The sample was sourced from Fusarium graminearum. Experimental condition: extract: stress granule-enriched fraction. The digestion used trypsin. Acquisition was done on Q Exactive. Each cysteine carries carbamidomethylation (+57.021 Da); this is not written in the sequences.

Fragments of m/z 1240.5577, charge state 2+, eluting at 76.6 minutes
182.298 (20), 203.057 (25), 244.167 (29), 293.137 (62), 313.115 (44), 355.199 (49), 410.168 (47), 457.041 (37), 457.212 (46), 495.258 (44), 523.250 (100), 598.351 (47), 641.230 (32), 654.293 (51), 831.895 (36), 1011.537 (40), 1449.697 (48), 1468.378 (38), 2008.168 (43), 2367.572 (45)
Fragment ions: y2+ at 244.167; b3+ at 313.115; internal-PEK at 355.199; b4+ at 410.168; internal-PLMD at 457.212; a5+ at 495.258; b5+ at 523.250; y5+ at 598.351; b6+ at 654.293; y11+ at 1011.537; y15+ at 1449.697
Matches:
- (pyro)-QSNPLMDMMSGFFGGGGGQPEKPK (90%)
Modified residues: cyclisation to pyroglutamate on the N-terminus
Molecular formula: C107H162N28O34S3
Error: +1.5 ppm
Matched intensity: 62%
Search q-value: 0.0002
Protein match: DUF410 domain-containing protein (FUG_LOCUS122042, A0A2H3HJF5)